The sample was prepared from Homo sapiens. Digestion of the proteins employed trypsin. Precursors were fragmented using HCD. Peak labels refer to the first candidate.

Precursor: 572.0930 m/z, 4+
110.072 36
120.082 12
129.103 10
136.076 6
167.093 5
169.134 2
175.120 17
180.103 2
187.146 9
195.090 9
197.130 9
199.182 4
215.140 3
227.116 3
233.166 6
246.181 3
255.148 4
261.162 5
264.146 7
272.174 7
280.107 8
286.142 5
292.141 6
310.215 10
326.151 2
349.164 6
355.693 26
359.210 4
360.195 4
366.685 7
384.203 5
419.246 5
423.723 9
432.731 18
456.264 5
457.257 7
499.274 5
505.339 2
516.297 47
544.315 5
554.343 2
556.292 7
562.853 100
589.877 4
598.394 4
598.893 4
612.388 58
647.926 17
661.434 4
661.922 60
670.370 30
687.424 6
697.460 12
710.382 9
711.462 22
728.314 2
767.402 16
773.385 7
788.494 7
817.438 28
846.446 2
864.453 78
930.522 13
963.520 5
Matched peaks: b10²⁺ (562.853); y8 (864.453); b12²⁺ (661.922); b11²⁺ (612.388); y4 (516.297); imm(H) (110.072); y6²⁺ (355.693); b13²⁺ (711.462); y8²⁺ (432.731); y1 (175.120); y7 (767.402); imm(F) (120.082); int VP (197.130); y6 (710.382); int GH (195.090); y5-NH3 (556.292); b15²⁺ (788.494); int PGHG (349.164); int PGH (292.141); y9 (963.520); int GH-CO (167.093); y7²⁺ (384.203); int VAD (286.142); y3 (419.246); y4-NH3 (499.274); b2-NH3 (227.116); b10-NH3²⁺ (554.343); b9²⁺ (505.339); int VP-CO (169.134)
ID: SRKRVLVVADVVVPGHGPPFR, probability 98%
Formula: C104H173N33O25; Theoretical neutral mass: 2284.3280 Da; Error: +6.5 ppm; Bonds covered: 10 of 20; From protein: Metallo-beta-lactamase domain-containing protein 1 (MBLAC1, A4D2B0); Position in protein: 216-236; Organism: Homo sapiens; Residues whose order the peaks leave open: S1-A9, H16-G17, P19-F20